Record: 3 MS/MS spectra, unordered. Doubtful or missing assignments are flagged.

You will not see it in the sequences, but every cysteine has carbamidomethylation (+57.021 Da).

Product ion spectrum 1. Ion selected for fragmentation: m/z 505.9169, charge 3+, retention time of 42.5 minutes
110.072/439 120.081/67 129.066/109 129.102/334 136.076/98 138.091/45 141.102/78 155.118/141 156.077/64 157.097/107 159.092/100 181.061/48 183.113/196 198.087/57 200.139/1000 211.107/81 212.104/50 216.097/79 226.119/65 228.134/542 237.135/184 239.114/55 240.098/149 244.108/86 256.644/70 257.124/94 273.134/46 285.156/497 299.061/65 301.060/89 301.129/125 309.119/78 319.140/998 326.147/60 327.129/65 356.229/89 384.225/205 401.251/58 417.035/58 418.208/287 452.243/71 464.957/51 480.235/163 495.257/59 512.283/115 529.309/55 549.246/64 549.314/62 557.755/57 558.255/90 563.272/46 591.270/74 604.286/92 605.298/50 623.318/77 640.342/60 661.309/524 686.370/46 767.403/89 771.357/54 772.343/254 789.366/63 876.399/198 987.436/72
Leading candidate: NLGVQQSQGWVHY - firm, 99%
Matched peaks:
  319.140 y2
  418.208 y3
  604.286 y4
  661.309 y5
  789.366 y6
  876.399 y7
  228.134 b2
  285.156 b3
  384.225 b4
  512.283 b5
  640.342 b6
  301.129 y2-18
  772.343 y6-17
  987.436 y8-17
  557.755 y9-18(2+)
  211.107 b2-17
  495.257 b5-17
  623.318 b6-17
  200.139 a2
  356.229 a4
  129.102 GV-28 internal
  157.097 GV internal
  198.087 QS-18 internal
  216.097 QS internal
  237.135 VH internal
  244.108 GW internal
  257.124 QQ internal
  480.235 GWVH internal
  110.072 H immonium
  136.076 Y immonium
  159.092 W immonium

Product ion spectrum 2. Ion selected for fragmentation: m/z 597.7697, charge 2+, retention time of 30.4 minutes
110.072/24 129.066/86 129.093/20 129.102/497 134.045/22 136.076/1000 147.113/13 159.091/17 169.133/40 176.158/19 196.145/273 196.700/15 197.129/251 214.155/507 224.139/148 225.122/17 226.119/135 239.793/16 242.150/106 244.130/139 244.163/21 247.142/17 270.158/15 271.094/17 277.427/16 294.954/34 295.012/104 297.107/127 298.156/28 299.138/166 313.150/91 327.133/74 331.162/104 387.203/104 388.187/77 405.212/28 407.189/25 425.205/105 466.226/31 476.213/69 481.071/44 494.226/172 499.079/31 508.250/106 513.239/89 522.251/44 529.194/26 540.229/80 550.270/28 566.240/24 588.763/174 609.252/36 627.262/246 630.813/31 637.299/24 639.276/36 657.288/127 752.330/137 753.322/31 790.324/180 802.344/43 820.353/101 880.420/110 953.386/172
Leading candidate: QIYYSDKYD - firm, 99%
Matched peaks:
  134.045 y1
  297.107 y2
  425.205 y3
  540.229 y4
  627.262 y5
  790.324 y6
  953.386 y7
  242.150 b2
  405.212 b3
  407.189 y3-18
  609.252 y5-18
  224.139 b2-18
  225.122 b2-17
  387.203 b3-18
  388.187 b3-17
  550.270 b4-18
  637.299 b5-18
  752.330 b6-18
  880.420 b7-18
  214.155 a2
  588.763 precursor-18(2+)
  244.130 DK internal
  299.138 YY-28 internal
  313.150 SDK-18 internal
  327.133 YY internal
  331.162 SDK internal
  494.226 YSDK internal
  529.194 YYSD internal
  136.076 Y immonium

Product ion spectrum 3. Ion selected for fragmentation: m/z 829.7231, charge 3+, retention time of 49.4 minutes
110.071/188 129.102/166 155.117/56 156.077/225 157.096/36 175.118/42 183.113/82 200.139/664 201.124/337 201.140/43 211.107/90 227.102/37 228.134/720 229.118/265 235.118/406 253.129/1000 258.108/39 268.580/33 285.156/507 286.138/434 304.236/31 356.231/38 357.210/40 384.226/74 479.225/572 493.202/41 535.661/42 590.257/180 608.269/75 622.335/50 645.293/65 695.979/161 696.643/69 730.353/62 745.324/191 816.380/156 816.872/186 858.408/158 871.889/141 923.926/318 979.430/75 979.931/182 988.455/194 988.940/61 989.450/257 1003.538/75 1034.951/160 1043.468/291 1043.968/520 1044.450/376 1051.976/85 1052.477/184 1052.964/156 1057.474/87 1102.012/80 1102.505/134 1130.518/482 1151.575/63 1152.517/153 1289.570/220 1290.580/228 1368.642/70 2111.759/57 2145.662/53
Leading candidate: NLGVQQ[Deamidated]SQGWVHYMIHEPEPH - fair, 80%; else NLGVQQSQ[Deamidated]GWVHYMIHEPEPH - speculative, 10%; else NLGVQ[Deamidated]QSQGWVHYMIHEPEPH - speculative, 5%
The fragments leave the site open.
Matched peaks (first sequence):
  156.077 y1
  253.129 y2
  479.225 y4
  608.269 y5
  745.324 y6
  858.408 y7
  989.450 y8
  1152.517 y9
  1289.570 y10
  645.293 y10(2+)
  816.380 y13(2+)
  923.926 y15(2+)
  988.455 y16(2+)
  1052.477 y17(2+)
  1102.012 y18(2+)
  1130.518 y19(2+)
  228.134 b2
  285.156 b3
  384.226 b4
  235.118 y2-18
  590.257 y5-18
  871.889 y14-17(2+)
  979.430 y16-18(2+)
  979.931 y16-17(2+)
  1043.468 y17-18(2+)
  1043.968 y17-17(2+)
  211.107 b2-17
  200.139 a2
  356.231 a4
  129.102 GV-28 internal
  157.096 GV internal
  227.102 EP internal
  258.108 QQ[Deamidated] internal
  493.202 HEPE internal
  110.071 H immonium
  1102.505 y18(2+) isotope
  1290.580 y10 isotope

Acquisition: The sample material stems from Homo sapiens. Dissociation method: HCD.